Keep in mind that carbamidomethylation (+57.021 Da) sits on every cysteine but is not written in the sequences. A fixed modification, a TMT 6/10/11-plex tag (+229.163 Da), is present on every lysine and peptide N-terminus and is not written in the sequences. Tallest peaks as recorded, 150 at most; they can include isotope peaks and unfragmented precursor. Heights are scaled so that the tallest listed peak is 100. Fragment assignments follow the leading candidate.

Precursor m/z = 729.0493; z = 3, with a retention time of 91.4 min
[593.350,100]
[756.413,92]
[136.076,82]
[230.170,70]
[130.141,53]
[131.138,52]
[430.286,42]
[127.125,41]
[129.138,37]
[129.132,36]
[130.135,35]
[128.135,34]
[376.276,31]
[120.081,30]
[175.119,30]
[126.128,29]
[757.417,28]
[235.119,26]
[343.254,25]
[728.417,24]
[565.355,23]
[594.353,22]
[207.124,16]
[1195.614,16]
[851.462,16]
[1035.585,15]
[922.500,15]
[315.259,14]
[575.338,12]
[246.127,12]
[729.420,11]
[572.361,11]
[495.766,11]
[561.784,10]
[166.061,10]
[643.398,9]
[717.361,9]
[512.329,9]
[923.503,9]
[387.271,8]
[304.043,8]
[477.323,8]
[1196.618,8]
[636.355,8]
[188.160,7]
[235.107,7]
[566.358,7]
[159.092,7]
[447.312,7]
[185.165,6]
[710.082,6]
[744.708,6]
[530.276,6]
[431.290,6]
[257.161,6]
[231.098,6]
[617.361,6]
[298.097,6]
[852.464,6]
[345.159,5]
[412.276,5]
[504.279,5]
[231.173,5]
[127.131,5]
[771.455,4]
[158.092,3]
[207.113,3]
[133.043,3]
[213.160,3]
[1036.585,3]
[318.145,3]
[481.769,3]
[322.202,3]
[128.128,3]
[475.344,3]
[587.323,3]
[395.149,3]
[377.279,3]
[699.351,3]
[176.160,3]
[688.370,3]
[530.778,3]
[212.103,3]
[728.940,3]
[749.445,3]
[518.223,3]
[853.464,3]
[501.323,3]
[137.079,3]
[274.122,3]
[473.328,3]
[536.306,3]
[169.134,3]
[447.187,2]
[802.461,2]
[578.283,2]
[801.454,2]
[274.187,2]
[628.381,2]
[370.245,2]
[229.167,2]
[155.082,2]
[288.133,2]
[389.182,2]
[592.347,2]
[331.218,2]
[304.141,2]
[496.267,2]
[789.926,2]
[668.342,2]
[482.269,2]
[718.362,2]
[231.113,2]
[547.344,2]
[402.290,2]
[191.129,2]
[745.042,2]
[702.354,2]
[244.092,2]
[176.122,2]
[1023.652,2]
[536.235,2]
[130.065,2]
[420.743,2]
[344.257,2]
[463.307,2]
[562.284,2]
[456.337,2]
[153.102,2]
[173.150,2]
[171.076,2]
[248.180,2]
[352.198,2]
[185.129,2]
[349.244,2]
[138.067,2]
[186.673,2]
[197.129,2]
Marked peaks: {"175.119": "y1 +R", "274.187": "y2 +V", "387.271": "y3 +L", "617.361": "y5 +TE", "851.462": "y7 +SF", "922.500": "y8 +A", "1035.585": "y9 +L", "1195.614": "y10 +C", "343.254": "b1 +L", "430.286": "b2 +S", "593.350": "b3 +Y", "756.413": "b4 +Y", "495.766": "b6++ +PH", "158.092": "y1-NH3", "257.161": "y2-NH3", "370.245": "y3-NH3", "412.276": "b2-H2O", "575.338": "b3-H2O", "702.354": "b10-H2O++", "315.259": "a1", "402.290": "a2", "565.355": "a3", "728.417": "a4", "185.129": "int. LA", "185.165": "int. LV-CO", "207.113": "int. SF-CO", "207.124": "int. PH-CO", "213.160": "int. LV", "231.098": "int. TE", "235.107": "int. SF", "235.119": "int. PH", "246.127": "int. CL-CO", "274.122": "int. CL", "298.097": "int. HC", "345.159": "int. CLA", "395.149": "int. PHC", "120.081": "Imm-F", "133.043": "Imm-C(cam)", "136.076": "Imm-Y", "230.170": "cleaved tag", "126.128": "reporter ion", "127.125": "reporter ion", "127.131": "reporter ion", "128.128": "reporter ion", "128.135": "reporter ion", "129.132": "reporter ion", "129.138": "reporter ion", "130.135": "reporter ion", "130.141": "reporter ion", "131.138": "reporter ion", "137.079": "Imm-Y 13C", "176.122": "y1 13C", "231.173": "cleaved tag 13C", "344.257": "b1 13C", "431.290": "b2 13C", "496.267": "b6++ 13C", "566.358": "a3 13C", "594.353": "b3 13C", "729.420": "a4 13C", "757.417": "b4 13C", "852.464": "y7 13C", "853.464": "y7 13C2", "923.503": "y8 13C", "1036.585": "y9 13C", "1196.618": "y10 13C"}
Peptide matches:
1) LSYYPHCLASFTELVR | 0.99
PTMs: only the fixed ones | Elemental formula: C98[13C]4H154N23[15N]O27S | Calculated mass: 2184.1241 Da | Share of listed intensity explained: 81% | Backbone bonds with an ion: 12 of 15 | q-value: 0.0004 | From protein: Glycine N-methyltransferase (Gnmt, Q9QXF8) | Residues: 241-256 | Species: Mus musculus | Precursor neutral mass: 2184.126 Da | Residues the ladder does not order: P5-H6, S10-F11, T12-E13

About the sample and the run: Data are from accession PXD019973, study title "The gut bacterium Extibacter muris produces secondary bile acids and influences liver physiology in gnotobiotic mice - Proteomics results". Source species: Mus musculus. Protein cleavage by trypsin. Spectrometer: Q Exactive HF.